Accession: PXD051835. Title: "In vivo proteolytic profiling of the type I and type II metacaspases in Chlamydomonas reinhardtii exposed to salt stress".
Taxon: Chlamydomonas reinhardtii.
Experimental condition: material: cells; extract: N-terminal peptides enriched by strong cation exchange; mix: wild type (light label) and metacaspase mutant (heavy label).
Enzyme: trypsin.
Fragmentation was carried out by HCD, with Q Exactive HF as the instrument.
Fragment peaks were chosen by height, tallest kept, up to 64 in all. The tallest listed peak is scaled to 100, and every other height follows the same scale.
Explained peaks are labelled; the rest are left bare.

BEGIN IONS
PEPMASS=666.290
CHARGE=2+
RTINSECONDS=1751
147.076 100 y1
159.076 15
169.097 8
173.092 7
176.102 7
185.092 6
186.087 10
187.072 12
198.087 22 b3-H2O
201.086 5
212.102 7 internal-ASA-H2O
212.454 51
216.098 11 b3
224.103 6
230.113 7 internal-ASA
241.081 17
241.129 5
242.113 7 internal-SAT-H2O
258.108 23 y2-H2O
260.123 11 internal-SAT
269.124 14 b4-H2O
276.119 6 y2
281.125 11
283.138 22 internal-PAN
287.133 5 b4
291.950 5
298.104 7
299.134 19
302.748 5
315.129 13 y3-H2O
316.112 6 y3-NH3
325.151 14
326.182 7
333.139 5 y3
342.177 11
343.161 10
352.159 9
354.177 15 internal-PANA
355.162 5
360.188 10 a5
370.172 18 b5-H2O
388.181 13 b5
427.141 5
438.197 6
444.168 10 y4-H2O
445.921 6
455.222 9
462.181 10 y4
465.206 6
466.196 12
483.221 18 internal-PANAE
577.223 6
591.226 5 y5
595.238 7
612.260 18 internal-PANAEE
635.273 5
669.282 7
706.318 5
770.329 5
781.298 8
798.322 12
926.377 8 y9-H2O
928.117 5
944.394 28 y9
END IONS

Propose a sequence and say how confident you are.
{"GASATPANAEEGEQ": "99%"}

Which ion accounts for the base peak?
m/z 147.076: y1, the last residue (Q), charge 1+.

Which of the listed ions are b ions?
b3, b4 and b5.

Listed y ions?
y1, y2, y3, y4, y5 and y9.